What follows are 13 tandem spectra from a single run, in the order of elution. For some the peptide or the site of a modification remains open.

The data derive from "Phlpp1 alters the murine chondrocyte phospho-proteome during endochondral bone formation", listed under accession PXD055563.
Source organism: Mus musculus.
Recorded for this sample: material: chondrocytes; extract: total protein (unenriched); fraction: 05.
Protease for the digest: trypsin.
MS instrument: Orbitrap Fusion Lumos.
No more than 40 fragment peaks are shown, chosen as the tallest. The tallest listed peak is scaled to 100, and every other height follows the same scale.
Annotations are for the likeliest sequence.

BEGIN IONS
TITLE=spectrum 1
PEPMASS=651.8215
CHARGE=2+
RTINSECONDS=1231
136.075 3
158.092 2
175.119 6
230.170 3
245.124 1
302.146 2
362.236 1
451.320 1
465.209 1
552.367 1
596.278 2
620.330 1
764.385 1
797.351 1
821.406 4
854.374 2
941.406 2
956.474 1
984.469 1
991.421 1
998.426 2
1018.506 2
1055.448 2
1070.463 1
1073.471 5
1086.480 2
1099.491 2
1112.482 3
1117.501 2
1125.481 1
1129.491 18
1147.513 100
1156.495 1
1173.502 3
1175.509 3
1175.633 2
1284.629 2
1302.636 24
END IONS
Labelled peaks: {"immonium Y": 136.075, "y1-17": 158.092, "y1": 175.119, "y2-17": 245.124, "y3-17": 302.146, "b1": 362.236, "y4-17": 465.209, "y6": 596.278, "b5": 620.330, "b7": 764.385, "y9": 797.351, "b8": 821.406, "y10": 854.374, "y11": 941.406, "a9": 956.474, "b9": 984.469, "precursor": 1302.636}
Call: [TMTpro]-GSGGGSGGYGSR
Assignment confidence: probable, 90%
Theoretical neutral mass: 1301.6285 Da
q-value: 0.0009
Neutral mass: 1301.628 Da
Order not shown by the fragments: G10-S11

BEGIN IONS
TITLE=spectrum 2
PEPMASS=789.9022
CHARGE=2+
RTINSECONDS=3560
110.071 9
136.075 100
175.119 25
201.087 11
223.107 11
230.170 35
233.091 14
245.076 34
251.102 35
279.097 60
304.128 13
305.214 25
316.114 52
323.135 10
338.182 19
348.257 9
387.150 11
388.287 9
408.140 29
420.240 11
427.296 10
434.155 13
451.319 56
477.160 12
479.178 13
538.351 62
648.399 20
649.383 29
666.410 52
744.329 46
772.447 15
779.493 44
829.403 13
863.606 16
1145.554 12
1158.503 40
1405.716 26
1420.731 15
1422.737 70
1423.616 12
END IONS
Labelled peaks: {"immonium Y": 136.075, "EA internal": 201.087, "DE internal": 245.076, "a2": 251.102, "b2": 279.097, "cleaved tag": 305.214, "DEA internal": 316.114, "DEAA internal": 387.150, "b3": 408.140, "y1": 451.319, "b4": 479.178, "y2": 538.351, "y3-18": 648.399, "y3-17": 649.383, "y3": 666.410, "y4": 779.493}
Call: YDEAASYIQSK[TMTpro]
Assignment confidence: secure, 99%
Theoretical neutral mass: 1577.7898 Da
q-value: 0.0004
Neutral mass: 1577.790 Da
Order not shown by the fragments: Y1-D2, A5-Y7

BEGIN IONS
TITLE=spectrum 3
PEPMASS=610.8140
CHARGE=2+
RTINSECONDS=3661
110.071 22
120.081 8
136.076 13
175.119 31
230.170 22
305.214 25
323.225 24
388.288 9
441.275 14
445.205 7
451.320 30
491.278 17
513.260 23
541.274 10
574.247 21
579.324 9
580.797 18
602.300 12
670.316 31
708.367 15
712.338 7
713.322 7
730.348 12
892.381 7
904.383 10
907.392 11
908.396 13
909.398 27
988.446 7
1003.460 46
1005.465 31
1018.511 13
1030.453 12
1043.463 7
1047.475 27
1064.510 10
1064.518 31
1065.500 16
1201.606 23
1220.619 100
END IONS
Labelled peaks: {"immonium F": 120.081, "y1": 175.119, "cleaved tag": 305.214, "b2": 513.260, "y5": 579.324, "precursor-17^2+": 602.300, "y6": 708.367, "precursor": 1220.619}
Call: [TMTpro]-ADEGISFR plus a sodium ion in place of a proton (+21.982 Da), site not determined
Assignment confidence: uncertain, 40%
Neutral mass: 1219.613 Da

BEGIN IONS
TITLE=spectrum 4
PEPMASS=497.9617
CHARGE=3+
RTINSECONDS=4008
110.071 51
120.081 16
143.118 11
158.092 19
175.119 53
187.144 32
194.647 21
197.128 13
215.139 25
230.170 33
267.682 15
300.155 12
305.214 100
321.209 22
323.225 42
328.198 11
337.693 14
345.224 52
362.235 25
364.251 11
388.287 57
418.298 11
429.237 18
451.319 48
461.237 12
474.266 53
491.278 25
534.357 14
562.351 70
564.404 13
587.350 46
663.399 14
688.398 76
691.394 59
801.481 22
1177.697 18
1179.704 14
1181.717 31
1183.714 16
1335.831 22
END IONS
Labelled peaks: {"y1-17": 158.092, "y1": 175.119, "LT-28 internal": 187.144, "LT-18 internal": 197.128, "LT internal": 215.139, "LEG internal": 300.155, "cleaved tag": 305.214, "y3-17": 328.198, "y3": 345.224, "y4": 474.266, "a2": 534.357, "b2": 562.351, "y5": 587.350, "a3": 663.399, "y6": 688.398, "b3": 691.394, "y7": 801.481}
Call: K[TMTpro]EELTLEGIR
Assignment confidence: favoured, 80%
Other contenders: [TMTpro]-KEELTLEGIR - outside chance, 15%
Same sequence; the site is what is uncertain.
Neutral mass: 1490.863 Da

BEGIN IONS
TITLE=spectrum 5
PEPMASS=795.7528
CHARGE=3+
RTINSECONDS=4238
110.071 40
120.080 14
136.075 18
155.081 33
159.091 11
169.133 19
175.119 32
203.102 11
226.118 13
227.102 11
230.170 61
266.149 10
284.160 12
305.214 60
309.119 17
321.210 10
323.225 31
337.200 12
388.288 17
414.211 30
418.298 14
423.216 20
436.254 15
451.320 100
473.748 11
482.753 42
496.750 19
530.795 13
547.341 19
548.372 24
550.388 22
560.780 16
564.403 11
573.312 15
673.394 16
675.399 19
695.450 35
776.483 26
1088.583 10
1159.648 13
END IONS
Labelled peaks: {"immonium H": 110.071, "immonium F": 120.080, "cleaved tag": 305.214, "b6-18^2+": 414.211, "b6^2+": 423.216, "b1": 436.254, "y1": 451.320, "b7^2+": 496.750, "y2": 550.388, "b9^2+": 560.780, "b2": 573.312, "y4": 776.483}
Call: [TMTpro]-MHGGTGFAGIDSSSPEVK[TMTpro]
Assignment confidence: probable, 90%
Theoretical neutral mass: 2384.2291 Da
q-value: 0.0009
Neutral mass: 2384.237 Da
Order not shown by the fragments: G3-G6, A8-G9, I10-S14, P15-E16

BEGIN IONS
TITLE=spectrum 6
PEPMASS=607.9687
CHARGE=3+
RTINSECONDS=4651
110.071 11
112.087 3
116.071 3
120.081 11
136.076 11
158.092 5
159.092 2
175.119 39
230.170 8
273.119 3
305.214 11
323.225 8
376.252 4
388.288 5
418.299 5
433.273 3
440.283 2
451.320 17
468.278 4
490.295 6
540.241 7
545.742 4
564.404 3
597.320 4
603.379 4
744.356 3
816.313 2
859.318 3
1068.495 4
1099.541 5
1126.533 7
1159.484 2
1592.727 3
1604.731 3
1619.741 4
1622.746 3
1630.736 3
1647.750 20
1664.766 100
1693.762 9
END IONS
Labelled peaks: {"immonium R-17": 112.087, "immonium Y": 136.076, "y1-17": 158.092, "y1": 175.119, "y2-17": 273.119, "cleaved tag": 305.214, "b1": 376.252, "b2": 433.273, "b3": 490.295, "y4": 540.241, "b4": 603.379, "y9": 1068.495}
Call: [TMTpro]-AGGIETIANEYSDR with a sodium ion in place of a proton (+21.982 Da); the site is not settled
Assignment confidence: probable, 90%
Neutral mass: 1820.884 Da

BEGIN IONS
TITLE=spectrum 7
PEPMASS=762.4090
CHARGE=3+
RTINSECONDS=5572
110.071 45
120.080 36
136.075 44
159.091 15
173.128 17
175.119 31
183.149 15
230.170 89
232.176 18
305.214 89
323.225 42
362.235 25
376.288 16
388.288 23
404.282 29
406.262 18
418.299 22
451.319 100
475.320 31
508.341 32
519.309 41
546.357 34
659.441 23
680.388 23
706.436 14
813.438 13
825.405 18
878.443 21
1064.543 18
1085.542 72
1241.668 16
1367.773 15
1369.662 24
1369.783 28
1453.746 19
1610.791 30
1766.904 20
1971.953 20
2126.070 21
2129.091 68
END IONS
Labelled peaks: {"cleaved tag": 305.214, "a1": 376.288, "b1": 404.282, "y1": 451.319, "y2": 508.341, "b2": 519.309, "y5": 813.438, "y9": 1241.668, "y11": 1453.746, "y14": 1766.904}
Call: [TMTpro]-VDIEAPDVSIEGPEGK[TMTpro] with a sodium ion in place of a proton (+21.982 Da) (unlocalised)
Assignment confidence: uncertain, 40%
Neutral mass: 2284.205 Da

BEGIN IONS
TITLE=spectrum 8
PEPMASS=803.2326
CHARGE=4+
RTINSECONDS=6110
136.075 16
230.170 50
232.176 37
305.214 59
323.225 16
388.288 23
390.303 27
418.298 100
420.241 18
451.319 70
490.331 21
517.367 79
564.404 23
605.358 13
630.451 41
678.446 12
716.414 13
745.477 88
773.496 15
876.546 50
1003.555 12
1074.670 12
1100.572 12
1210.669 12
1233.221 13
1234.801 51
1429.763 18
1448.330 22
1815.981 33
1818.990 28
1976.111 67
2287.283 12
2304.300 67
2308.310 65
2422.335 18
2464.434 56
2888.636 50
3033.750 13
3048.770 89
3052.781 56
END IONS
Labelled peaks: {"cleaved tag": 305.214, "a1": 390.303, "b1": 418.298, "y1": 451.319, "GK[TMTpro] internal": 490.331, "b2": 517.367, "y2": 564.404, "N[Deamidated]GK[TMTpro] internal": 605.358, "b3": 630.451, "y3": 678.446, "b4": 745.477, "b9^2+": 773.496, "y5": 876.546, "y16^2+": 1233.221, "b6": 1234.801, "y14": 1976.111}
Call: [TMTpro]-LVIN[Deamidated]GK[TMTpro]PITIFQERDPTNIK[TMTpro]
Assignment confidence: secure, 99%
Theoretical neutral mass: 3208.9005 Da
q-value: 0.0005
Neutral mass: 3208.901 Da
Order not shown by the fragments: G5-K6, P7-T9, I10-D15, P16-T17

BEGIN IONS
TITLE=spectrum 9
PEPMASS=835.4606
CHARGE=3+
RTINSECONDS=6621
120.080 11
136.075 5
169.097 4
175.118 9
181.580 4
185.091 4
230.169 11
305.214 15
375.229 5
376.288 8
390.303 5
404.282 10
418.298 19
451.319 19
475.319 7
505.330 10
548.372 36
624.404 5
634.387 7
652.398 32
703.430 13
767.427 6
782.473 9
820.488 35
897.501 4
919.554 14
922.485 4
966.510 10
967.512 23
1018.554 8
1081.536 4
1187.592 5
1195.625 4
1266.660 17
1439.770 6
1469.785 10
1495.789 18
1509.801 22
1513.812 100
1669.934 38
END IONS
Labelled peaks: {"immonium F": 120.080, "PA internal": 169.097, "PS internal": 185.091, "cleaved tag": 305.214, "a1": 390.303, "b1": 418.298, "y1": 451.319, "b2": 505.330, "y2": 548.372, "a3": 624.404, "b3-18": 634.387, "b3": 652.398, "y4": 782.473, "b5": 820.488, "y5": 897.501, "b6": 919.554, "y6-17": 967.512}
Call: [TMTpro]-ISFPAVQAAPSFSN[Deamidated]SFPK[TMTpro]
Assignment confidence: probable, 95%
Theoretical neutral mass: 2503.3608 Da
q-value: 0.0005
Neutral mass: 2503.360 Da
Order not shown by the fragments: P4-A5, Q7-S13, S15-F16

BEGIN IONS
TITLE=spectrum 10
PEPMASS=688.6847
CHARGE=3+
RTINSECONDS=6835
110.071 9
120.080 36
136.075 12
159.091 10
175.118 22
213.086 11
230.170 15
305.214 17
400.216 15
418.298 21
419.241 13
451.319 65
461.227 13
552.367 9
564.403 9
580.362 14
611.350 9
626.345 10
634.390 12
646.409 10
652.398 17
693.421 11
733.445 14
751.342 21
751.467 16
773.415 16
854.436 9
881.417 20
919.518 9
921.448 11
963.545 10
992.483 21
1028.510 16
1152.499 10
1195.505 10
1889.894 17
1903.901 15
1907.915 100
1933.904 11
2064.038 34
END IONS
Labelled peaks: none made
Call: none found
Neutral mass: 2063.032 Da

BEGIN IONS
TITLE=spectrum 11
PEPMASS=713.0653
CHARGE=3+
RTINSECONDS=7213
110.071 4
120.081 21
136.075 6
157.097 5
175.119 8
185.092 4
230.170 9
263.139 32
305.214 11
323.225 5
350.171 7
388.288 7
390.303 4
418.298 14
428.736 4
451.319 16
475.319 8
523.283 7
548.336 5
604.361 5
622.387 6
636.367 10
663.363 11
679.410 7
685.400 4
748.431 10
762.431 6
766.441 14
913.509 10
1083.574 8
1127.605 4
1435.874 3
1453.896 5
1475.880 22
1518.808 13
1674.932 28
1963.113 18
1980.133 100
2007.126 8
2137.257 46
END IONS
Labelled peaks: {"immonium F": 120.081, "y2": 263.139, "cleaved tag": 305.214, "y3": 350.171, "a1": 390.303, "b1": 418.298, "b2": 475.319, "b3": 622.387, "DK[TMTpro]D internal": 663.363, "b4": 679.410, "b5-18": 748.431, "VDK[TMTpro]D internal": 762.431, "b5": 766.441, "b6": 913.509, "b8": 1127.605, "b10": 1674.932}
Call: [TMTpro]-LGFGSFVDK[TMTpro]DISPF
Assignment confidence: secure, 99%
Theoretical neutral mass: 2136.1752 Da
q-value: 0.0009
Neutral mass: 2136.174 Da
Order not shown by the fragments: V7-D8, K9-D10, P13-F14

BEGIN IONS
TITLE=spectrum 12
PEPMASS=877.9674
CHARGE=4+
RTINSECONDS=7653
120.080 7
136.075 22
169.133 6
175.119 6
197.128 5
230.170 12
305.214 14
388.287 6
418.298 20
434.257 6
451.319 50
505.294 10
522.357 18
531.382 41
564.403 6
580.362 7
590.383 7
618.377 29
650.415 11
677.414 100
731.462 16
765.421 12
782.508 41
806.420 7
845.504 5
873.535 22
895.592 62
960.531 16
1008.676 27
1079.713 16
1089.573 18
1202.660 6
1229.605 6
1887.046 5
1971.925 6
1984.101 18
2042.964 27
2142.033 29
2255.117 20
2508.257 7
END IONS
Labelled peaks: {"immonium Y": 136.075, "cleaved tag": 305.214, "b1": 434.257, "y1": 451.319, "b2": 505.294, "y2": 522.357, "a3": 590.383, "b3": 618.377, "y3": 650.415, "b4": 731.462, "b5": 845.504, "b6": 960.531, "b7": 1089.573, "b8": 1202.660, "y15": 1887.046, "b14": 1971.925, "y16": 1984.101, "b15": 2042.964, "b16": 2142.033, "b17": 2255.117, "b20-18": 2508.257}
Call: [TMTpro]-EAILNDEIYC[Carbamidomethyl]PPETAVLLASYAVQAK[TMTpro] + a sodium ion in place of a proton (+21.982 Da) (site open)
Assignment confidence: probable, 90%
Neutral mass: 3507.840 Da

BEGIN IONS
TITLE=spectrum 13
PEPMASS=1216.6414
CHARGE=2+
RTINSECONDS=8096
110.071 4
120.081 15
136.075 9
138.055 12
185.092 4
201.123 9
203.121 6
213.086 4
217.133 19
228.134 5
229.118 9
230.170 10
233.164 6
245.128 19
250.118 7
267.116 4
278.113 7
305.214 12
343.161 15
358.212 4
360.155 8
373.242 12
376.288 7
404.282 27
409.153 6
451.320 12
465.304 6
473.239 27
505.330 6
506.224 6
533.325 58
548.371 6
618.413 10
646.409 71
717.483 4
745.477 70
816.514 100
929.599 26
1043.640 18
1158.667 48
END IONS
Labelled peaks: {"immonium F": 120.081, "immonium Y": 136.075, "DP-28 internal": 185.092, "ID-28 internal": 201.123, "DP internal": 213.086, "PF-28 internal": 217.133, "IN internal": 228.134, "ID internal": 229.118, "PF internal": 245.128, "NY-28 internal": 250.118, "NY internal": 278.113, "cleaved tag": 305.214, "IND internal": 343.161, "PFI internal": 358.212, "DPF internal": 360.155, "a1": 376.288, "b1": 404.282, "NYM internal": 409.153, "DPFI internal": 473.239, "a2": 505.330, "DLNY internal": 506.224, "b2": 533.325, "a3": 618.413, "b3": 646.409, "a4": 717.483, "b4": 745.477, "b5": 816.514, "b6": 929.599, "b7": 1043.640, "b8": 1158.667}
Call: [TMTpro]-VEIVAINDPFIDLNYMVY
Assignment confidence: probable, 90%
Theoretical neutral mass: 2431.2670 Da
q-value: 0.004
Neutral mass: 2431.268 Da
Order not shown by the fragments: P9-Y18